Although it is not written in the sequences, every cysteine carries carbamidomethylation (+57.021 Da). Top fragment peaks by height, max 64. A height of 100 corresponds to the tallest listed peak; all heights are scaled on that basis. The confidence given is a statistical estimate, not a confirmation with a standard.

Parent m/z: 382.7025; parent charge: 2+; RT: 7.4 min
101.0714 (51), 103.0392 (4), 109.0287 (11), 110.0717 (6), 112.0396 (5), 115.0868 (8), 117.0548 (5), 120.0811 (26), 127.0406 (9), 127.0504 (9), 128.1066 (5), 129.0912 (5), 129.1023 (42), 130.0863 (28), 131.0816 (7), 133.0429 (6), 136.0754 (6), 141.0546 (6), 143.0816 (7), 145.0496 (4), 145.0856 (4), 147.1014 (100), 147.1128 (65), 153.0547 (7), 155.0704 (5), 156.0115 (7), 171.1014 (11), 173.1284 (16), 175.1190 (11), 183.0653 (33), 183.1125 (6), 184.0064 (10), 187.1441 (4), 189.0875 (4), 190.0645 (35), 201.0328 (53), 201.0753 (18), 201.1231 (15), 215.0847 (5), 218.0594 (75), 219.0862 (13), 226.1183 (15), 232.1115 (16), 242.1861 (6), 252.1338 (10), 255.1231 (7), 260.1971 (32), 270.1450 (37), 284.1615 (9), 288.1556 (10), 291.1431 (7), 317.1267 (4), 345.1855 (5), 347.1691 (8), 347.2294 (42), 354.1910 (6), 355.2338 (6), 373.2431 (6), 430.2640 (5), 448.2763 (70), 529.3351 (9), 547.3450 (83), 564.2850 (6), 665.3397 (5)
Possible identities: {"GCVTSLK": "99%"}
Modifications: only the fixed ones
Elemental formula: C31H57N9O11S
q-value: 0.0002
Measured neutral mass: 763.390 Da
Order taken from the database: none
Labelled peaks:
101.0714 51 none
103.0392 4 none
109.0287 11 none
110.0717 6 none
112.0396 5 none
115.0868 8 none
117.0548 5 none
120.0811 26 none
127.0406 9 none
127.0504 9 none
128.1066 5 none
129.0912 5 none
129.1023 42 y1-H2O
130.0863 28 y1-NH3
131.0816 7 none
133.0429 6 imm(C(cam))
136.0754 6 none
141.0546 6 none
143.0816 7 none
145.0496 4 none
145.0856 4 none
147.1014 100 none
147.1128 65 y1
153.0547 7 none
155.0704 5 none
156.0115 7 none
171.1014 11 none
173.1284 16 none
175.1190 11 none
183.0653 33 none
183.1125 6 none
184.0064 10 none
187.1441 4 none
189.0875 4 none
190.0645 35 a2
201.0328 53 none
201.0753 18 none
201.1231 15 none
215.0847 5 none
218.0594 75 b2
219.0862 13 none
226.1183 15 none
232.1115 16 none
242.1861 6 y2-H2O
252.1338 10 none
255.1231 7 none
260.1971 32 y2
270.1450 37 VTS-H2O internal
284.1615 9 none
288.1556 10 VTS internal
291.1431 7 none
317.1267 4 b3
345.1855 5 y6-H2O++
347.1691 8 none
347.2294 42 y3
354.1910 6 y6++
355.2338 6 none
373.2431 6 none
430.2640 5 y4-H2O
448.2763 70 y4
529.3351 9 y5-H2O
547.3450 83 y5
564.2850 6 none
665.3397 5 none

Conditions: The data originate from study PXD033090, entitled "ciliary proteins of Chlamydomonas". Organism of origin: Chlamydomonas reinhardtii. Sample details: strain: 21gr (CC-1690, mt+); genotype: wild type; material: cilia. enzyme=trypsin. Instrument and fragmentation method: Q Exactive HF, HCD.